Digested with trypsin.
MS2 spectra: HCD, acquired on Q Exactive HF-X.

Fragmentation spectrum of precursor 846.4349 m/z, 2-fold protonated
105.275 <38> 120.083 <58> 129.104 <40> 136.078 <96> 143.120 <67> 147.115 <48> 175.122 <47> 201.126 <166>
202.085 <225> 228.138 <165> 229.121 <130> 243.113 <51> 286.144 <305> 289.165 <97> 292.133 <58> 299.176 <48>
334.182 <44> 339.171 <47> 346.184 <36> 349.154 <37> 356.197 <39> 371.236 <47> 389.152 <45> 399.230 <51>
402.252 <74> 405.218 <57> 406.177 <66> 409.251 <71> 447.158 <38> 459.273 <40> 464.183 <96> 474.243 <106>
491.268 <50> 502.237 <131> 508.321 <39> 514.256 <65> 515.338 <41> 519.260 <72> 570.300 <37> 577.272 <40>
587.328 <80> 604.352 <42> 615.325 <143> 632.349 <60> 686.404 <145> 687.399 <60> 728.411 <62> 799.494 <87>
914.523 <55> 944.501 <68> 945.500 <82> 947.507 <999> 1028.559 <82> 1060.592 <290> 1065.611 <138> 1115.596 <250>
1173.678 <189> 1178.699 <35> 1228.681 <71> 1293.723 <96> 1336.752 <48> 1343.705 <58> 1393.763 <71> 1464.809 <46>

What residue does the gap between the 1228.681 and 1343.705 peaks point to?
They sit 115.024 apart, and that matches aspartate (D) (residue mass 115.027).

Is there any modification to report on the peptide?
Negative.

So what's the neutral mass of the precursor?
1690.855 Da, calculated as (m/z − 1.00728) × 2.

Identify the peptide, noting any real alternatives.
#1 SNFDLSNDLGNLLNR (0.99)

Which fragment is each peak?
120.083: F immonium, 175.122: y1, 202.085: b2, 286.144: int(DLG), 289.165: y2, 349.154: b3, 402.252: y3, 447.158: b4-NH3, 464.183: b4, 515.338: y4, 577.272: b5, 686.404: y6, 799.494: y7, 914.523: y8, 1028.559: y9, 1115.596: y10, 1228.681: y11, 1343.705: y12

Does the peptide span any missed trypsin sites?
No missed sites.